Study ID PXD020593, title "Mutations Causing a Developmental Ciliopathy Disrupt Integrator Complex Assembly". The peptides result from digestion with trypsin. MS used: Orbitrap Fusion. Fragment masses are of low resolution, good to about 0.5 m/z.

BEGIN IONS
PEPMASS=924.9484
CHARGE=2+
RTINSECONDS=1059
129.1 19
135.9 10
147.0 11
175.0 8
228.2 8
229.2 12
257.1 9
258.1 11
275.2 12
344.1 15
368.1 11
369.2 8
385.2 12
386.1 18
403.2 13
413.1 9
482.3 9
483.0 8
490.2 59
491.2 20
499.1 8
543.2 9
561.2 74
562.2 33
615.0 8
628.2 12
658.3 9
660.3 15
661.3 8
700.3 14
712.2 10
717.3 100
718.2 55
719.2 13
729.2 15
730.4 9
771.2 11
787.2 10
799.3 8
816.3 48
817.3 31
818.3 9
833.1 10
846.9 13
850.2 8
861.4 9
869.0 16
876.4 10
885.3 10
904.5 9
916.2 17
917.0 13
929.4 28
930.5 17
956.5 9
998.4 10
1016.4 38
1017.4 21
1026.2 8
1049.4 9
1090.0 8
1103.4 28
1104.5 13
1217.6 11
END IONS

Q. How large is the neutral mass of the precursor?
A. Applying (m/z − 1.00728) × 2 yields 1847.882 Da.

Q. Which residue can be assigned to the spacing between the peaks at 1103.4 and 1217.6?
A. Observed 114.2, residue mass 114.0, matched to asparagine (N).

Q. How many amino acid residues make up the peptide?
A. 18 residues long.

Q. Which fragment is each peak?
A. 147.0 y1; 257.1 y2-18; 275.2 y2; 344.1 b3; 385.2 y3-18; 386.1 y3-17; 403.2 y3; 413.1 b4-18; 490.2 y4; 491.2 y4 isotope; 543.2 y5-18 or y11-18^2+; 561.2 y5; 562.2 y5 isotope; 615.0 b6-17; 660.3 y6; 661.3 y6 isotope; 700.3 y7-17; 717.3 y7; 718.2 y7 isotope; 729.2 b7-17; 730.4 b7-17 isotope; 799.3 y8-17; 816.3 y8; 817.3 y8 isotope; 833.1 b8; 929.4 y9; 930.5 y9 isotope; 1016.4 y10; 1017.4 y10 isotope; 1103.4 y11; 1104.5 y11 isotope; 1217.6 y12

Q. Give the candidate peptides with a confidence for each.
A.
1. LDDSSNNSSLVGVASQQK, 99%

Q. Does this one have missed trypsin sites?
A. It has none.